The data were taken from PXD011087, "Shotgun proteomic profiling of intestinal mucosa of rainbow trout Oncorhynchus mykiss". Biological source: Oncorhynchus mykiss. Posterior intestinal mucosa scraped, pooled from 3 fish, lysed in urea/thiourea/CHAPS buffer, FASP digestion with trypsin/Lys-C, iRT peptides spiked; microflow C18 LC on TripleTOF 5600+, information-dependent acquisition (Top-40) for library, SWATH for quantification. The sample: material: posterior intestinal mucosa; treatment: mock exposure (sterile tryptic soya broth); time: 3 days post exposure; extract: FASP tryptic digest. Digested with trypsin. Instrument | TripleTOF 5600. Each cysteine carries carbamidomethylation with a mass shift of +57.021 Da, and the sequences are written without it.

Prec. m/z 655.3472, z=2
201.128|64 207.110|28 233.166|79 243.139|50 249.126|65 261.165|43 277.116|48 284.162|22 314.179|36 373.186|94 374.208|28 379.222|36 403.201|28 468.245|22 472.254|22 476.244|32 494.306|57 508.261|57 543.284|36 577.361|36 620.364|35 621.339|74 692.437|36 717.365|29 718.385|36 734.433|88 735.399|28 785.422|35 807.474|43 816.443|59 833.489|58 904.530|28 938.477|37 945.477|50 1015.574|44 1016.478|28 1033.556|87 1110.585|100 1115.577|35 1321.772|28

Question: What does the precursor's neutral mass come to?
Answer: Using (m/z − 1.00728) × 2, the mass is 1308.680 Da.

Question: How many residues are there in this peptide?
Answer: The peptide has 11 residues.

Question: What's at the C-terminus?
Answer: Arginine, i.e. R.

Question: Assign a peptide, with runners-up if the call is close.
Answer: FEEAVLLEFGR
Confidence: 0.90
Runners-up: nothing close

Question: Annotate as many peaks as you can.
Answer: a2 (249.126) | b2 (277.116) | y4 (508.261) | y5 (621.339) | y6 (734.433) | y7 (833.489) | y8 (904.530) | y9-H2O (1015.574) | y9 (1033.556)

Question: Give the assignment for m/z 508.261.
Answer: m/z 508.261 is due to y4, that is, the last 4 residues (EFGR), charge 1+.